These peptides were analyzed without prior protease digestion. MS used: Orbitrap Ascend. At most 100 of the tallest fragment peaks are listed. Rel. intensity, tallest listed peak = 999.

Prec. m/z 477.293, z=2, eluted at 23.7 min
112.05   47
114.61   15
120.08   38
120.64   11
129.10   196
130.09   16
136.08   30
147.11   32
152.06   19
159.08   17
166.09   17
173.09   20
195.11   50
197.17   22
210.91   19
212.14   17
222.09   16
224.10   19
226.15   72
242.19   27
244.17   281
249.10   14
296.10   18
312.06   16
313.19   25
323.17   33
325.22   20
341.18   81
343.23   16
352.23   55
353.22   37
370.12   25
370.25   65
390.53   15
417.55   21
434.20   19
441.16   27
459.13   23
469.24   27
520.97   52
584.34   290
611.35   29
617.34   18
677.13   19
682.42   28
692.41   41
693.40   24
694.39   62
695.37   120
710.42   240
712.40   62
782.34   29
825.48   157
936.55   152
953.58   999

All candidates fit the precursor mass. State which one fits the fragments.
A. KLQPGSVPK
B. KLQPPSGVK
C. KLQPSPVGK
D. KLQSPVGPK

The answer is A, KLQPGSVPK. Matching b and y ions: 10 for A, 6 for B, 6 for C and 8 for D.

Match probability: 99%
Ion assignments:
  129.10 y1-H2O
  130.09 y1-NH3
  147.11 y1
  226.15 y2-H2O
  242.19 b2
  244.17 y2
  325.22 y3-H2O
  341.18 internal PGSV
  343.23 y3
  352.23 b3-H2O
  353.22 b3-NH3
  370.25 b3
  584.34 y6
  611.35 b6
  682.42 a7
  692.41 b7-H2O
  693.40 b7-NH3
  694.39 y7-H2O
  695.37 y7-NH3
  710.42 b7
  712.40 y7
  825.48 y8
  953.58 parent